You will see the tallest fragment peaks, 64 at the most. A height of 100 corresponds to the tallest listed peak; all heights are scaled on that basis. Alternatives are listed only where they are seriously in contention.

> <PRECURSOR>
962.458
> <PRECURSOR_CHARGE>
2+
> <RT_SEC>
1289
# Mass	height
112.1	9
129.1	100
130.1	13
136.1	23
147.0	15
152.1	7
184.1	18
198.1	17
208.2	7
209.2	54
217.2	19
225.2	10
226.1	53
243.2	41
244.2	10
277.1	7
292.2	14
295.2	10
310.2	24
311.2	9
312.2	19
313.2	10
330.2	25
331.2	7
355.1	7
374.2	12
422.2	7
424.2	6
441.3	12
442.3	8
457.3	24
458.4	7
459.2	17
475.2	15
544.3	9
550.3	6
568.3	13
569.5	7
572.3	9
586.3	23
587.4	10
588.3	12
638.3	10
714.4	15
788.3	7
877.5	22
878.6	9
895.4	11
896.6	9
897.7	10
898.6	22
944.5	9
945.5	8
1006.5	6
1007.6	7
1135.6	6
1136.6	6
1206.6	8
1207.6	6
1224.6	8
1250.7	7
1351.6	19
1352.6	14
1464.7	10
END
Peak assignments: y1 = 147.0, y2 = 310.2, y3 = 457.3, y4 = 586.3, y5 = 714.4, y6 = 877.5, y7 = 1006.5, y8 = 1135.6, y9 = 1250.7, y10 = 1351.6, y11 = 1464.7, b2 = 243.2, b3 = 330.2, b4 = 459.2, b5 = 572.3, b7 = 788.3, y1-H2O = 129.1, y2-H2O = 292.2, b2-H2O = 225.2, b2-NH3 = 226.1, b3-H2O = 312.2, b4-H2O = 441.3, a5 = 544.3, y4-H2O or y8²⁺ = 568.3, imm Y = 136.1, y3 M+1 = 458.4, y4 M+1 = 587.4, y6 M+1 = 878.6, y10 M+1 = 1352.6
Top candidate: NKSEITDEEYKEFYK with an M+1 precursor
Assignment confidence: probable
Molecular formula: C86H127N19O31
Backbone bonds with an ion: 13 of 14
Precursor neutral mass: 1922.901 Da (M+1 peak)
Residues whose order the peaks leave open: N1-K2

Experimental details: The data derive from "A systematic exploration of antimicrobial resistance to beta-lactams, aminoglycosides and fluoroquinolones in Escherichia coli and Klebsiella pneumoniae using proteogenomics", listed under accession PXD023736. The sample was obtained from Escherichia coli. Clinical Escherichia coli and Klebsiella pneumoniae isolates were profiled by whole genome sequencing, broth microdilution susceptibility testing and shotgun proteomics to see which antimicrobial resistance proteins can be detected by LC-MS/MS and explain resistance to beta-lactams, aminoglycosides and fluoroquinolones. Protein abundances, including porins, were compared between resistant and susceptible isolates. Conditions of this sample: material: cell pellet; medium: Mueller-Hinton II broth; time: overnight culture. Digestion enzyme: trypsin. Tandem mass spectra were obtained on Orbitrap Fusion Lumos by means of HCD fragmentation. MS2 resolution: low (0.5 m/z tolerance).